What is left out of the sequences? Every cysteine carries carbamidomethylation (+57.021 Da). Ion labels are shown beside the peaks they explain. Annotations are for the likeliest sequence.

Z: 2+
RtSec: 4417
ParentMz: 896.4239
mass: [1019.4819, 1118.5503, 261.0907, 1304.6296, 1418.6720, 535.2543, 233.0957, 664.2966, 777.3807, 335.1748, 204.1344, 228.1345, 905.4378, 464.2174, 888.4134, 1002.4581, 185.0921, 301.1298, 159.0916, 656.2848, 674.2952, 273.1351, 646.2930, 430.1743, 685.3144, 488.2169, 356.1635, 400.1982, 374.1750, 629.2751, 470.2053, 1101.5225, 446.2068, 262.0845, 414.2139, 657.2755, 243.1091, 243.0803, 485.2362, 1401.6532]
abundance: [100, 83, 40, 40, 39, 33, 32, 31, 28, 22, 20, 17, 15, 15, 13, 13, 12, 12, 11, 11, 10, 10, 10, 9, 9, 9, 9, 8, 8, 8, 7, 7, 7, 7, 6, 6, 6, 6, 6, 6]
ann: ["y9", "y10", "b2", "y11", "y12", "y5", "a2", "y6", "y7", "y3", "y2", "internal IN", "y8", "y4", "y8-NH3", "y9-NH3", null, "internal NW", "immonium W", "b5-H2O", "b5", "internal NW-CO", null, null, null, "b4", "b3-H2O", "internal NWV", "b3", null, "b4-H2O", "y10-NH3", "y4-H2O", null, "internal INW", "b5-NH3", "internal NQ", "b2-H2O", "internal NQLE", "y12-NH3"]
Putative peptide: EMINWVNQLEAEMGK (firm)
Elemental formula: C77H122N20O25S2
Share of listed intensity explained: 93%
Bonds covered: 12 of 14
Neutral mass: 1790.833 Da
Order not fixed by the main ion series: E1-M2, G14-K15

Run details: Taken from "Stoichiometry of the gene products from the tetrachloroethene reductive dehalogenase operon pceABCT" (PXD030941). Peptides were produced with trypsin as the protease. Data acquired on Orbitrap Exploris 480.